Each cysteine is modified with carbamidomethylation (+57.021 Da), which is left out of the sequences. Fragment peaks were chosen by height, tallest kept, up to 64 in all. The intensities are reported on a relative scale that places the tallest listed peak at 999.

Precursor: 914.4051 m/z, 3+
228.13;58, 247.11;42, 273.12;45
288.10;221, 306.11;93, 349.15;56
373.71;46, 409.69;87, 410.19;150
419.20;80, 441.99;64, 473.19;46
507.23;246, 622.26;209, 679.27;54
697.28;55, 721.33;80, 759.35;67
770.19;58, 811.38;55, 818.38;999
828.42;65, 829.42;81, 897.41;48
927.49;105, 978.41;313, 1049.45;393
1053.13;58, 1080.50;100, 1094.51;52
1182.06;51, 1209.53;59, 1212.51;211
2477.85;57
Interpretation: SSMIYDVINASSNFYACPVDTACR, fairly high, 90%
Chemical formula: C116H177N31O40S3; Theoretical neutral mass: 2740.1931 Da; Precursor mass error: +0.1 ppm; Matched intensity: 74%; From protein: Phosphoserine aminotransferase (PSAT1, A0A671XPG8); Species: Sparus aurata; Neutral mass: 2740.193 Da
Fragment ions: 507.23 is y4+; 622.26 is y5+; 721.33 is y6+; 818.38 is y7+; 409.69 is y7++; 978.41 is y8+; 1049.45 is y9+; 1212.51 is y10+; 306.11 is b3+; 419.20 is b4+; 697.28 is b6+; 1094.51 is b10+; 288.10 is b3-H2O+; 679.27 is b6-H2O+; 228.13 is int IN; 273.12 is int NAS; 349.15 is int SNF

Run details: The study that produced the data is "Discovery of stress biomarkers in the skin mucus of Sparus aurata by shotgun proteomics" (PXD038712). The origin of the sample is Sparus aurata. Recorded for this sample: material: skin mucus; treatment: hypoxia. Proteins were cut into peptides with trypsin. Recorded on Q Exactive.